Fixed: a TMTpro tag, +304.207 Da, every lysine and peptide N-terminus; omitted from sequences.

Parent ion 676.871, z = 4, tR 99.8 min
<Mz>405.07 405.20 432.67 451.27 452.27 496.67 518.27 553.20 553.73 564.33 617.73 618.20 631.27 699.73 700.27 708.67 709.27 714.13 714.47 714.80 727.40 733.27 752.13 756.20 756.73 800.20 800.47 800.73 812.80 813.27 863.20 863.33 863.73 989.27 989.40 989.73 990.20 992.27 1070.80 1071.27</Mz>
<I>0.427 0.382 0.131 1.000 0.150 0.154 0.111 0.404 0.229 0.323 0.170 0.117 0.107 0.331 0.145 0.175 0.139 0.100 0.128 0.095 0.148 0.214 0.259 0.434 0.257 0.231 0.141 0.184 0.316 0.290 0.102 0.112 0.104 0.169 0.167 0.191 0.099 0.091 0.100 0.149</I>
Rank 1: ADLEMQIESLTEELAYLK
Assignment confidence: fairly confident
Chemical formula: C108[13C]14H200N22[15N]4O39S
Bonds covered: 6 of 17
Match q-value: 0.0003
Source protein: Keratin, type I cytoskeletal 10 (KRT10, P13645)
Organism: Homo sapiens
Residues the ladder does not order: A1-E4, M5-Q6, E8-A15
Peak assignments:
451.27	y1
553.20	b7²⁺
564.33	y2
733.27	b4
989.73	b15²⁺
800.73	y11²⁺
452.27	y1+i
1071.27	b16²⁺
727.40	y3
992.27	b6

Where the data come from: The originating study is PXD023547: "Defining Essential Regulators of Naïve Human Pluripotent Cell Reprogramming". Material from Homo sapiens was analysed. Conditions of this sample: material: pluripotent stem cell chromatin; extract: anti-PCGF3+5 chromatin immunoprecipitation (RIME). Proteins were digested with trypsin. The instrument was Orbitrap Fusion Lumos, and the fragmentation method was CID. Fragments were measured at unit resolution, so match them within 0.5 m/z.